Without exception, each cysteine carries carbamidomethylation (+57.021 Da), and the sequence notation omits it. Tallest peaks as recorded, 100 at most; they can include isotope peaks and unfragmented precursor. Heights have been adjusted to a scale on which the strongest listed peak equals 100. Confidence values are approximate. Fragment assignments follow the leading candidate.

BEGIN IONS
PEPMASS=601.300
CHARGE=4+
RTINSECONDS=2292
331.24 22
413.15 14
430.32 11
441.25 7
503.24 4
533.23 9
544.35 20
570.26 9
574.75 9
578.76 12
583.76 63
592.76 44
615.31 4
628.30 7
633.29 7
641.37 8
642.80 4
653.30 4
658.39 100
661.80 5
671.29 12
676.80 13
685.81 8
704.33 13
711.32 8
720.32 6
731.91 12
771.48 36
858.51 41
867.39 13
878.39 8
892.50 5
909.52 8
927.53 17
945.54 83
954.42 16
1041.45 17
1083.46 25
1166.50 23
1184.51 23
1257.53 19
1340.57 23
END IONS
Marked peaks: 544.35 = y5, 658.39 = y6 +N, 771.48 = y7 +L, 858.51 = y8 +S, 945.54 = y9 +S, 878.39 = b8, 1041.45 = b9 +Y, 1257.53 = b11 +SE, 641.37 = y6-NH3, 927.53 = y9-H2O, 1340.57 = b12-H2O, 720.32 = b13-H2O(2+), 704.33 = internal-PDAEKY
Putative peptide: SSPDAEKYYSETVSSLNNVLAK
Probability correct: 90%
Formula: C104H164N26O39 | Calculated mass: 2401.1649 Da | Share of listed intensity explained: 49% | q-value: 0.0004 | Neutral mass: 2401.171 Da | Residues the ladder does not order: S1-Y8, S10-E11, T12-V13, N18-K22

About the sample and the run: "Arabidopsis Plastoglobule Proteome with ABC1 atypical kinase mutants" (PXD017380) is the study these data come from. Sample: Arabidopsis thaliana. Sample conditions: strain: Col-0; time: 2.5 weeks growth; medium: soil, 16 hour photoperiod. Cleaved with trypsin. Instrument = Q Exactive.